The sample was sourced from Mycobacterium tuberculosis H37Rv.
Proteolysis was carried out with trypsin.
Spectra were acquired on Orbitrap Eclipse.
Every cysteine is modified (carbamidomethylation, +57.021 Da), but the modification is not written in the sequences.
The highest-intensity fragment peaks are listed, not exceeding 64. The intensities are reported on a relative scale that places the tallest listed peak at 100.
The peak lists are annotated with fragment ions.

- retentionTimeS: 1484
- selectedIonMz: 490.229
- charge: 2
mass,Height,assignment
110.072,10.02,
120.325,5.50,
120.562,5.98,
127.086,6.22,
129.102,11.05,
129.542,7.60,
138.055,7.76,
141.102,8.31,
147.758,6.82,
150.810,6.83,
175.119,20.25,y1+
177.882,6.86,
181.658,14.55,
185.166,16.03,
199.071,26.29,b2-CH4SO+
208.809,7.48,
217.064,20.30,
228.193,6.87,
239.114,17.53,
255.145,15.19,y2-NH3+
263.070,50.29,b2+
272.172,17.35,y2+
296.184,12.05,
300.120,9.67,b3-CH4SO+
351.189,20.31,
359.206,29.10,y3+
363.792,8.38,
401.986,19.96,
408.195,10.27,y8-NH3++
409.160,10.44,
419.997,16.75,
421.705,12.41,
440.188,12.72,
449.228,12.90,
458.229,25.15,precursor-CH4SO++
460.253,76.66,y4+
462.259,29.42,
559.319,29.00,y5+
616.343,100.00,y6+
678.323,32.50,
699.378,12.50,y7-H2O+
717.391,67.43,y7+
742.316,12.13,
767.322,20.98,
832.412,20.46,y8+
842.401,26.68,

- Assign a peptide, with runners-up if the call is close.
  M[+15.9949]DTGVTSPR
Estimated probability: 99%
Close rivals: none